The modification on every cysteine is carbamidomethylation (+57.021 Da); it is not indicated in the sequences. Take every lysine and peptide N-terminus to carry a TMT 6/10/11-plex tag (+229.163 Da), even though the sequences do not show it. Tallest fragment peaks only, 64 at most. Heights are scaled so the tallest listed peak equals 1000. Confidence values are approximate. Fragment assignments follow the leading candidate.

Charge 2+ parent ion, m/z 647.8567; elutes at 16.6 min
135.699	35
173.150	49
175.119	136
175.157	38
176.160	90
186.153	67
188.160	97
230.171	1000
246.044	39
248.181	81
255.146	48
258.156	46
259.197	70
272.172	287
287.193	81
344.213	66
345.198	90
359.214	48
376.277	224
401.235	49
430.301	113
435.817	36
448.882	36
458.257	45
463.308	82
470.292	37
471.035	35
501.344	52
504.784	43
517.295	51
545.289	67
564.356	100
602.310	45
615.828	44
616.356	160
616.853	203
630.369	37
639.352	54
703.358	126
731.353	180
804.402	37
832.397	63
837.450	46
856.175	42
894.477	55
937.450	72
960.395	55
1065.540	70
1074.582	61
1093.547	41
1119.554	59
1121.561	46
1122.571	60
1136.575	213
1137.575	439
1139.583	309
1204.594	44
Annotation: {"230.171": "cleaved tag", "259.197": "a1", "287.193": "b1", "344.213": "b2", "376.277": "y1", "401.235": "b3", "458.257": "b4", "463.308": "y2", "517.295": "a5", "545.289": "b5", "564.356": "y3", "602.310": "b6", "703.358": "a7", "731.353": "b7", "804.402": "a8", "832.397": "b8", "837.450": "y6", "894.477": "y7"}
Potential peptides:
1. GGGGSGETSK - 99%
Formula: C47[13C]8H93N13[15N]2O20
Theoretical neutral mass: 1293.6930 Da
Mass error: +4.5 ppm
Explained intensity: 40%
Precursor neutral mass: 1293.699 Da

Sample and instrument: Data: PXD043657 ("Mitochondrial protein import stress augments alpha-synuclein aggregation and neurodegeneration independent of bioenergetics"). Taxon: Mus musculus. Experimental condition: material: spinal cord, Triton X-100 insoluble fraction; extract: 0.5% Triton X-100 insoluble fraction. For digestion, trypsin was used. Instrument of acquisition: Orbitrap Fusion Lumos.